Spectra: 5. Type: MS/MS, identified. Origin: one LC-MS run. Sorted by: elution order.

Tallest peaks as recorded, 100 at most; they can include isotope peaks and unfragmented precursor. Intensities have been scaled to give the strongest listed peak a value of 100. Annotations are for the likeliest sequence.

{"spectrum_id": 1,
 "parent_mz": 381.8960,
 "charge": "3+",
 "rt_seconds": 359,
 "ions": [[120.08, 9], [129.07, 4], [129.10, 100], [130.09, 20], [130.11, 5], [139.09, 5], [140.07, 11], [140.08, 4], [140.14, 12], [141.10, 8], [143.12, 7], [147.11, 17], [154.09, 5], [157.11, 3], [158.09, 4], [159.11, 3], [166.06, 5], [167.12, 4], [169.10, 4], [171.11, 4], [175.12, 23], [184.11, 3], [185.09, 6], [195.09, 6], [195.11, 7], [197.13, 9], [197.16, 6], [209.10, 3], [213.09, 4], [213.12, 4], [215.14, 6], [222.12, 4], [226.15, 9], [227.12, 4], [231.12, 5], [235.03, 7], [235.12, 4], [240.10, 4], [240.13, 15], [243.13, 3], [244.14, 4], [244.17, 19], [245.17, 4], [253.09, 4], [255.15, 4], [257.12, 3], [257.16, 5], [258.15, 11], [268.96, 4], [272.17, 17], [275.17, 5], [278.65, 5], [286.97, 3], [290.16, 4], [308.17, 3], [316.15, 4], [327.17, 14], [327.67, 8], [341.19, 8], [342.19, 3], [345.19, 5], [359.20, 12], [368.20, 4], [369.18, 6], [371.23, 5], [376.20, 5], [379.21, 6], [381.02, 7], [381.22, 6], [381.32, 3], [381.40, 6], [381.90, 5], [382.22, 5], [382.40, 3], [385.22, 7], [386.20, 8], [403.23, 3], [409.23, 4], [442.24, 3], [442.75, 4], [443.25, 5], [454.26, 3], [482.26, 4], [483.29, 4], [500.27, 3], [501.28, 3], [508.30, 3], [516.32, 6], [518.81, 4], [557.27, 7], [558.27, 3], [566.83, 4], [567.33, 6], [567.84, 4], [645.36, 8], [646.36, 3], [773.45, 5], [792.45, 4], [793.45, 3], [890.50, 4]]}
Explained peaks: 147.11 = y1 +K, 275.17 = y2 +Q, 516.32 = y4 +IQ, 645.36 = y5 +E, 773.45 = y6 +K, 508.30 = y8^2 +IE, 371.23 = b3 +KIE, 129.10 = y1-H2O, 130.09 = y1-NH3, 257.16 = y2-H2O, 258.15 = y2-NH3, 385.22 = y3-H2O, 386.20 = y3-NH3, 442.75 = y7-H2O^2, 381.90 = precursor^3, 130.11 = y1-H2O isotope, 646.36 = y5 isotope
Match: KIEKEIQQK (prob. 99%)

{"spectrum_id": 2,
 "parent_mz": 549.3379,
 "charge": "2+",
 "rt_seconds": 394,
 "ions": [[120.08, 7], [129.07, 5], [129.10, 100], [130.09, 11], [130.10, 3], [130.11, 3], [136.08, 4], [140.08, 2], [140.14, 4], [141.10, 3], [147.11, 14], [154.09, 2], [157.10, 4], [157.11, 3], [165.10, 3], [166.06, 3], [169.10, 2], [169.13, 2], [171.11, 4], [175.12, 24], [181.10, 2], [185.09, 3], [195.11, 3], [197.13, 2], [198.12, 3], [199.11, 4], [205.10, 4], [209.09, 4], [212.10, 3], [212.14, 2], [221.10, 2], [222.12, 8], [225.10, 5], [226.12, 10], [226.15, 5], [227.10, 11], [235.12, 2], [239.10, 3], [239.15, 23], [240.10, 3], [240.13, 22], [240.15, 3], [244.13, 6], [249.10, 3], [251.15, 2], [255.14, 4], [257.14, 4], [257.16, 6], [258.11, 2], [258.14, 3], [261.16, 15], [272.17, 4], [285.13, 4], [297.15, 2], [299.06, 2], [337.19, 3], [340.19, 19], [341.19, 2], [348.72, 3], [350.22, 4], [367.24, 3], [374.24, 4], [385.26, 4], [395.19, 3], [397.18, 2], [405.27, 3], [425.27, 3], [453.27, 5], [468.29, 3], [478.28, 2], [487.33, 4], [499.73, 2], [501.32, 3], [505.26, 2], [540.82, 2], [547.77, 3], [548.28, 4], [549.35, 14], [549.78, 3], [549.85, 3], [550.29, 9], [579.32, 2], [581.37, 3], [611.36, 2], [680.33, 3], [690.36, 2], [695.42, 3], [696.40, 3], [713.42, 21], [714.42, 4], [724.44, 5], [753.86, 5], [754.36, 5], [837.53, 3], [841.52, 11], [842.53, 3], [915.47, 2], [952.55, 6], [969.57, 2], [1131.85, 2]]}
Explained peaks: 147.11 = y1 +K, 261.16 = y2 +N, 374.24 = y3 +L, 487.33 = y4 +L, 713.42 = y6 +PE, 841.52 = y7 +K, 257.16 = b2 +KQ, 385.26 = b3 +K, 611.36 = b5 +PE, 724.44 = b6 +L, 837.53 = b7 +L, 129.10 = y1-H2O, 130.09 = y1-NH3, 244.13 = y2-NH3, 695.42 = y6-H2O, 952.55 = y8-NH3, 239.15 = b2-H2O, 240.13 = b2-NH3, 367.24 = b3-H2O, 540.82 = precursor-NH3^2, 340.19 = internal-PEL, 453.27 = internal-PELL, 468.29 = internal-KPEL, 130.11 = y1-H2O isotope, 240.15 = b2-H2O isotope, 341.19 = internal-PEL isotope, 714.42 = y6 isotope, 842.53 = y7 isotope
Match: KQKPELLNK (prob. 99%)

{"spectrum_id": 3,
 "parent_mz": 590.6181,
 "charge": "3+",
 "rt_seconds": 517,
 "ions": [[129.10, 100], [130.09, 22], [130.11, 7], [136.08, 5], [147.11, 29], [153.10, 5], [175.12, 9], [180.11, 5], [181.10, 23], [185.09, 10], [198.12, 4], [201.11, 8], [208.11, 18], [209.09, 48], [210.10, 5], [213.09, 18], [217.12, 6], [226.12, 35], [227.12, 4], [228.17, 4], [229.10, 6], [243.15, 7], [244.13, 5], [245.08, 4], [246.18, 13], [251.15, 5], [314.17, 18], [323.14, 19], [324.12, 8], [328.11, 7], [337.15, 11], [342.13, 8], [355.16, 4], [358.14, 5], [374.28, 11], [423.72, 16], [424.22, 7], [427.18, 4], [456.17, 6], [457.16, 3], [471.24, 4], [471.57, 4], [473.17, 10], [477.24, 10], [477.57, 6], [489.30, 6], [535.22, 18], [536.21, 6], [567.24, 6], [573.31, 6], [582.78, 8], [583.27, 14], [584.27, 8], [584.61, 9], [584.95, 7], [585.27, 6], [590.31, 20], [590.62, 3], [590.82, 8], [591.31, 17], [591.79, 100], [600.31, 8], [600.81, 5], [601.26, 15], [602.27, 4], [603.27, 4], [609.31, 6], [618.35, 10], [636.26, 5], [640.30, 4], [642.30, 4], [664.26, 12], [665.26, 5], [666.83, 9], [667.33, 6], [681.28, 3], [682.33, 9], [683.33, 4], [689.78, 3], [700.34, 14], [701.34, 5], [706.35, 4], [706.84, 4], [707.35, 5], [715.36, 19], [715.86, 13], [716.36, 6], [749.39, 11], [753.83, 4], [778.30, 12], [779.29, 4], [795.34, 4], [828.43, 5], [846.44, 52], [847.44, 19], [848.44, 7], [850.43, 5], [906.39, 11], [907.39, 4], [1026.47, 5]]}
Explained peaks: 147.11 = y1 +K, 246.18 = y2 +V, 374.28 = y3 +K, 489.30 = y4 +D, 618.35 = y5 +E, 749.39 = y6 +M, 846.44 = y7 +P, 423.72 = y7^2, 609.31 = y10^2 +ENK, 666.83 = y11^2 +D, 715.36 = y12^2 +P, 477.24 = y12^3, 226.12 = b2 +QP, 129.10 = y1-H2O, 130.09 = y1-NH3, 228.17 = y2-H2O, 828.43 = y7-H2O, 600.31 = y10-H2O^2, 706.35 = y12-H2O^2, 706.84 = y12-NH3^2, 208.11 = b2-H2O, 209.09 = b2-NH3, 323.14 = b3-H2O, 324.12 = b3-NH3, 535.22 = b5-H2O, 664.26 = b6-H2O, 778.30 = b7-H2O, 906.39 = b8-H2O, 689.78 = b12-H2O^2, 753.83 = b13-H2O^2, 198.12 = a2, 584.61 = precursor-H2O^3, 590.62 = precursor^3, 185.09 = internal-PD-CO, 201.11 = internal-PM-CO, 213.09 = internal-PD, 229.10 = internal-PM, 243.15 = internal-NK, 244.13 = internal-DK, 245.08 = internal-DE, 328.11 = internal-DPD, 342.13 = internal-PDE, 358.14 = internal-PME, 456.17 = internal-PDEN, 457.16 = internal-DPDE, 471.24 = internal-NKPM, 473.17 = internal-PMED, 584.27 = internal-PDENK, 601.26 = internal-PMEDK, 700.34 = internal-PMEDKV, 130.11 = y1-H2O isotope, 210.10 = b2-NH3 isotope, 227.12 = b2 isotope, 424.22 = y7^2 isotope, 477.57 = y12^3 isotope, 584.95 = precursor-H2O^3 isotope, 585.27 = internal-PDENK isotope, 600.81 = y10-H2O^2 isotope, 602.27 = internal-PMEDK isotope, 665.26 = b6-H2O isotope, 667.33 = y11^2 isotope, 701.34 = internal-PMEDKV isotope, 707.35 = y12-NH3^2 isotope, 715.86 = y12^2 isotope, 716.36 = y12^2 2nd isotope, 847.44 = y7 isotope, 848.44 = y7 2nd isotope, 907.39 = b8-H2O isotope
Match: QPDPDENKPMEDKVK (prob. 99%)

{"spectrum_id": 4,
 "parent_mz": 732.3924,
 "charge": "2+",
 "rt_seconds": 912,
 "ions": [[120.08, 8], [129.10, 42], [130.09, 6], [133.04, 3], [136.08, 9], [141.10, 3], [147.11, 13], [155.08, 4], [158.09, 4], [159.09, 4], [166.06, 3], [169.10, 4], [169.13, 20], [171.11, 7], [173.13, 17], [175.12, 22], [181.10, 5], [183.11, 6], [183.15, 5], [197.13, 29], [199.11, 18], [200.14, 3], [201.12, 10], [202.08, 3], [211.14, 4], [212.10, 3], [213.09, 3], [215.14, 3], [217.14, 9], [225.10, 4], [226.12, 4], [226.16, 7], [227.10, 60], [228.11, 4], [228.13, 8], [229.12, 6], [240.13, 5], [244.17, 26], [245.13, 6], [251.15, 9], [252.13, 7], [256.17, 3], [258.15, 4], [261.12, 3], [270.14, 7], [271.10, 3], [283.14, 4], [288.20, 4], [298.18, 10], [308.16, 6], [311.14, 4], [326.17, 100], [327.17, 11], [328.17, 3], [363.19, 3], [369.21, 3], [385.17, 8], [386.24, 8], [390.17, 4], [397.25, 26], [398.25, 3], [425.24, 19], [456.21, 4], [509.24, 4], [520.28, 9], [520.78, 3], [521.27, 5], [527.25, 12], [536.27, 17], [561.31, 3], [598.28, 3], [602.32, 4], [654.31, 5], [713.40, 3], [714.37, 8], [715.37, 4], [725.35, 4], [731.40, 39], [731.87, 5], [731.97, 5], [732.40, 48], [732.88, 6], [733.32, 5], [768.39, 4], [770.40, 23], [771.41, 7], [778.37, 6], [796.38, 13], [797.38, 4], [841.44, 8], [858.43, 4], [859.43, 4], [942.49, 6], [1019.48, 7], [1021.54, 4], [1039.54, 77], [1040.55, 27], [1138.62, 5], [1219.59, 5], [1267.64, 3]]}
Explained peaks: 147.11 = y1 +K, 244.17 = y2 +P, 386.24 = y4 +AA, 602.32 = y6 +TD, 770.40 = y8 +PA, 841.44 = y9 +A, 942.49 = y10 +T, 1039.54 = y11 +P, 520.28 = y11^2, 1138.62 = y12 +V, 1267.64 = y13 +E, 197.13 = b2 +VP, 326.17 = b3 +E, 425.24 = b4 +V, 129.10 = y1-H2O, 130.09 = y1-NH3, 226.16 = y2-H2O, 369.21 = y4-NH3, 1021.54 = y11-H2O, 308.16 = b3-H2O, 169.13 = a2, 298.18 = a3, 397.25 = a4, 141.10 = internal-AP-CO, 169.10 = internal-AP, 171.11 = internal-PT-CO, 181.10 = internal-PT-H2O, 199.11 = internal-PT, 201.12 = internal-EV-CO, 227.10 = internal-PE, 229.12 = internal-EV, 240.13 = internal-APA, 252.13 = internal-PTA-H2O, 270.14 = internal-PTA, 385.17 = internal-PATD, 456.21 = internal-PATDA, 527.25 = internal-PATDAA, 228.11 = internal-PE isotope, 327.17 = b3 isotope, 398.25 = a4 isotope, 520.78 = y11^2 isotope, 771.41 = y8 isotope, 1040.55 = y11 isotope
Match: VPEVPTAPATDAAPK (prob. 99%)

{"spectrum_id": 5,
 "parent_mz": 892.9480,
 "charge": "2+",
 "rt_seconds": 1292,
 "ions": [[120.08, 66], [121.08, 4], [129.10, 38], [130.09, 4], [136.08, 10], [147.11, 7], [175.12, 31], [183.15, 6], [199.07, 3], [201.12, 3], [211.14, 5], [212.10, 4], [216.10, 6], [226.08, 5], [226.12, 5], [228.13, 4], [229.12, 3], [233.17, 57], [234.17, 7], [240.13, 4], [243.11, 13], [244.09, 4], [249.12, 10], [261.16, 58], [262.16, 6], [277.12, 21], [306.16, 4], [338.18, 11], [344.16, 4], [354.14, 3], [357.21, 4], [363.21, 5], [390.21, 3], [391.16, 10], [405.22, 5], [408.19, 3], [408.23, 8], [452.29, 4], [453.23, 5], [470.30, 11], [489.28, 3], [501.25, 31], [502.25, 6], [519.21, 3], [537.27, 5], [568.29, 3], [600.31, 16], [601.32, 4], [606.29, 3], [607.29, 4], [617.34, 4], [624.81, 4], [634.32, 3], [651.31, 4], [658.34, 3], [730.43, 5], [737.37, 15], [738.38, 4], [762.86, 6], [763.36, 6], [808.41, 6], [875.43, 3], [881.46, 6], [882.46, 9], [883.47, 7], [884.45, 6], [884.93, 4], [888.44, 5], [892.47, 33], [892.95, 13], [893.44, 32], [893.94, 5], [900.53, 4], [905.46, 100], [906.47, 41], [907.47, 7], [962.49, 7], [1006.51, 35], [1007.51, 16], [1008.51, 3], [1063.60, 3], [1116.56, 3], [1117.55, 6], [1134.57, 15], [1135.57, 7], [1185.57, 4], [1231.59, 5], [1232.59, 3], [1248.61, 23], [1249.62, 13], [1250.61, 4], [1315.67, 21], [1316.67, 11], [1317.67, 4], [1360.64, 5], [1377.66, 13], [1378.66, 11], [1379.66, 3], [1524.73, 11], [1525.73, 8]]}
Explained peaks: 175.12 = y1 +R, 338.18 = y2 +Y, 501.25 = y3 +Y, 600.31 = y4 +V, 737.37 = y5 +H, 808.41 = y6 +A, 905.46 = y7 +P, 453.23 = y7^2, 1006.51 = y8 +T, 1134.57 = y9 +Q, 1248.61 = y10 +N, 624.81 = y10^2, 1377.66 = y11 +E, 1524.73 = y12 +F, 762.86 = y12^2, 261.16 = b2 +FL, 408.23 = b3 +F, 537.27 = b4 +E, 651.31 = b5 +N, 1185.57 = b10, 888.44 = y7-NH3, 1116.56 = y9-H2O, 1117.55 = y9-NH3, 1231.59 = y10-NH3, 1360.64 = y11-NH3, 233.17 = a2, 216.10 = internal-EN-CO, 226.08 = internal-EN-H2O, 243.11 = internal-NQ, 244.09 = internal-EN, 249.12 = internal-FE-CO, 277.12 = internal-FE, 306.16 = internal-PAH, 344.16 = internal-NQT, 391.16 = internal-FEN, 405.22 = internal-PAHV, 568.29 = internal-PAHVY, 120.08 = imm F, 136.08 = imm Y, 121.08 = imm F isotope, 234.17 = a2 isotope, 262.16 = b2 isotope, 502.25 = y3 isotope, 601.32 = y4 isotope, 738.38 = y5 isotope, 763.36 = y12^2 isotope, 906.47 = y7 isotope, 907.47 = y7 2nd isotope, 1007.51 = y8 isotope, 1008.51 = y8 2nd isotope, 1135.57 = y9 isotope, 1232.59 = y10-NH3 isotope, 1249.62 = y10 isotope, 1250.61 = y10 2nd isotope, 1378.66 = y11 isotope, 1379.66 = y11 2nd isotope, 1525.73 = y12 isotope
Match: FLFENQTPAHVYYR (prob. 90%)

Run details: In terms of species, the sample is from Homo sapiens. Experimental condition: strain: Panc-1; material: pancreatic ductal adenocarcinoma cells; treatment: pull-down with bait Flag-PAI-1; extract: anti-Flag immunoprecipitate. Proteolytic enzyme: trypsin. Measured on Q Exactive Plus (HCD).